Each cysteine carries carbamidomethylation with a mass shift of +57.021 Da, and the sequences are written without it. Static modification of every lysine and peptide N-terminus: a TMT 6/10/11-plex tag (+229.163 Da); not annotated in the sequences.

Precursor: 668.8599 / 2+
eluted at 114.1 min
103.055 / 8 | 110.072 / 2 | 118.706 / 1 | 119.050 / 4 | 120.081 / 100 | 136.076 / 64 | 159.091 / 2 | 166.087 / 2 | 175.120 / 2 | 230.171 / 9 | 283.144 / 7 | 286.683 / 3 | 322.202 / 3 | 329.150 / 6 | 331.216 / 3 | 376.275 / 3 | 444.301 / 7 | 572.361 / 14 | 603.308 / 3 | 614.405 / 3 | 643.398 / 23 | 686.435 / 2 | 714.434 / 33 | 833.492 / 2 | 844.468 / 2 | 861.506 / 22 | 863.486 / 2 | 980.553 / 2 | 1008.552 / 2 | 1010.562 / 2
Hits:
1. TIQAAFFYF (prob. 0.99)
Error: -1.0 ppm | Bond coverage: 8 of 8 | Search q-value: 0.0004 | Cleavage: one end was not made by the enzyme
Fragment assignments:
* 120.081 = imm F
* 136.076 = imm Y
* 166.087 = y(1)
* 230.171 = intact tag
* 329.150 = y(2)
* 331.216 = b(1)
* 444.301 = b(2)
* 572.361 = b(3)
* 643.398 = b(4)
* 714.434 = b(5)
* 861.506 = b(6)

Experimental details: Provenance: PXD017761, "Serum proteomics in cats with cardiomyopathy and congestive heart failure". Derived from Felis catus. Experimental condition: material: serum. Protease for the digest: trypsin. Recorded on Q Exactive.